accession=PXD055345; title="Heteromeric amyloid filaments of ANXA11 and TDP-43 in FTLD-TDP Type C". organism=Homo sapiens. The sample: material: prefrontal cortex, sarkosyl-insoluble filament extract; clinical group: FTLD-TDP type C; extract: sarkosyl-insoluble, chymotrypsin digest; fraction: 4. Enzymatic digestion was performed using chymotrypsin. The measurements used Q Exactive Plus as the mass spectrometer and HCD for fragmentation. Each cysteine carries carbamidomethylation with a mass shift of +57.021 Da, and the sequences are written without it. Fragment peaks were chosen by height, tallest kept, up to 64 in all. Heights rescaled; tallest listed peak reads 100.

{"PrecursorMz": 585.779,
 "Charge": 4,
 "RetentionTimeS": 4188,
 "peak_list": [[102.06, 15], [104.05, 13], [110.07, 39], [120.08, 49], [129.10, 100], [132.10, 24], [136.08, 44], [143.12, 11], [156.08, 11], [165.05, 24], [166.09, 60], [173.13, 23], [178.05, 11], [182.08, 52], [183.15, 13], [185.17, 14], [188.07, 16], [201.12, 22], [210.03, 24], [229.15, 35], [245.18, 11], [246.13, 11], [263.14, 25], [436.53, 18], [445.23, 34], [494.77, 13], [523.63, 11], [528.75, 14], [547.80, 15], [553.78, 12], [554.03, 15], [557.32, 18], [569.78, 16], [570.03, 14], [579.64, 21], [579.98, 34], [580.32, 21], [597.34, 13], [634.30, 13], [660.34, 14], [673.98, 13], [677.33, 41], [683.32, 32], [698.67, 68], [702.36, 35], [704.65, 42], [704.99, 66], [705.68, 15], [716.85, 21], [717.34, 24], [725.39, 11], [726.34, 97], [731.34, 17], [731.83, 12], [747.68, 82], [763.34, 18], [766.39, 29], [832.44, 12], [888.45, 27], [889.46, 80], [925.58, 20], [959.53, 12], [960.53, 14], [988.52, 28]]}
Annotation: 132.10 y1; 229.15 y2; 702.36 y6; 716.85 y13^2; 766.39 y14^2; 698.67 y19^3; 747.68 y20^3; 763.34 b14^2; 704.65 b19^3; 102.06 E immonium; 104.05 M immonium
Sequences that fit:
1) VM[+15.9949]DRM[+15.9949]GSVERMGSGIERMGPL - leaning, 80%